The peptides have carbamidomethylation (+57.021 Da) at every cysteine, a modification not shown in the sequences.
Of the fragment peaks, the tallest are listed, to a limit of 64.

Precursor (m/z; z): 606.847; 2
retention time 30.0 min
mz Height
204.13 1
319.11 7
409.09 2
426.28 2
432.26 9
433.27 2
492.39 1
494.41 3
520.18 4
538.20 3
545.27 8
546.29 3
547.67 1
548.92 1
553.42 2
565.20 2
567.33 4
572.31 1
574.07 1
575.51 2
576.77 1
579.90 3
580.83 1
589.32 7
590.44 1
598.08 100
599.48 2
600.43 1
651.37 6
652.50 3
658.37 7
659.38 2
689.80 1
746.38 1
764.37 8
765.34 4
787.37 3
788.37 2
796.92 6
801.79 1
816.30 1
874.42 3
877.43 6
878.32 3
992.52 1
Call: QPLSEIIIDGK
Probability correct: 99%
PTMs: none; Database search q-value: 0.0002; From protein: Isoleucine--tRNA ligase (ileS, A0AAC9W1N0); Position in protein: 825-835; Organism: Eubacterium limosum; Order taken from the database: Q1-P2, G10-K11
What each peak is:
- 204.13: y2
- 319.11: y3
- 432.26: y4
- 545.27: y5
- 658.37: y6
- 787.37: y7
- 874.42: y8
- 494.41: y9 2+
- 426.28: b4
- 409.09: b4-NH3
- 538.20: b5-NH3
- 651.37: b6-NH3
- 764.37: b7-NH3
- 877.43: b8-NH3
- 598.08: prec-H2O 2+
- 433.27: y4 13C
- 546.29: y5 13C
- 652.50: b6-NH3 13C
- 659.38: y6 13C
- 765.34: b7-NH3 13C
- 788.37: y7 13C
- 878.32: b8-NH3 13C

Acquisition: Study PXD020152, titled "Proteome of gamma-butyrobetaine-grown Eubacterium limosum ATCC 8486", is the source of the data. The sample was taken from Eubacterium limosum. Recorded for this sample: strain: ATCC 8486; genome: CP019962.1; material: cells; treatment: gamma-butyrobetaine as growth substrate; dose: 50 mM; medium: defined anaerobic low salt medium. Cleaved with trypsin. The data come from Orbitrap Fusion. Fragment m/z values are accurate only to about 0.5.